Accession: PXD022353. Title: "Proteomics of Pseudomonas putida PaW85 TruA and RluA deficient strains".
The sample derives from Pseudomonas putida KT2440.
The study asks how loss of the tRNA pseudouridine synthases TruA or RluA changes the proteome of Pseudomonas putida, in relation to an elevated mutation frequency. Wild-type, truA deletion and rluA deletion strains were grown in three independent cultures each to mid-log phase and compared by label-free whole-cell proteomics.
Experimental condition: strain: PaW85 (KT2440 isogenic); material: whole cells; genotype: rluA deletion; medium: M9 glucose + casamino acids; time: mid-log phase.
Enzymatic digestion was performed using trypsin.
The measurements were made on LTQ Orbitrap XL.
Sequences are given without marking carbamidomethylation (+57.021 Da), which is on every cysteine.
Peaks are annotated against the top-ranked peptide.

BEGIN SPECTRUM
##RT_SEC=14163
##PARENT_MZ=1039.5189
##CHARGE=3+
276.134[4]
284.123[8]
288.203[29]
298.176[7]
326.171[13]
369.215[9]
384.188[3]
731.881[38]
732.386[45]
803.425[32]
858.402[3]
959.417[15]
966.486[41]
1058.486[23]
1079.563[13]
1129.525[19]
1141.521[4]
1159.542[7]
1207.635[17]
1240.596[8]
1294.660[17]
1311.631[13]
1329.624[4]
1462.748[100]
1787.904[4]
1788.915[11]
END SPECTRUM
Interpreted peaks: [(284.123, "int(APD)"), (288.203, "y2+"), (298.176, "b3+"), (326.171, "int(PDI)"), (369.215, "b4+"), (384.188, "int(PASGA)"), (731.881, "y14++"), (732.386, "y6+"), (803.425, "y7+"), (966.486, "y8+"), (1079.563, "y9+"), (1141.521, "b11-H2O+"), (1159.542, "b11+"), (1207.635, "y11+"), (1240.596, "b12-H2O+"), (1294.660, "y12+"), (1311.631, "b13-H2O+"), (1329.624, "b13+"), (1462.748, "y14+"), (1787.904, "y17+")]
Top candidate: TVPAISTECEAVAPDIPASGALYATLDDLR, probability 90%
Elemental formula: C135H218N34O48S; Mass error: -1.1 ppm; Explained intensity: 84%; Bonds covered: 12 of 29; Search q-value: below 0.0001; Source protein: NAD(P)H dehydrogenase (Quinone) (PP_1644, Q88MC9); Organism: Pseudomonas putida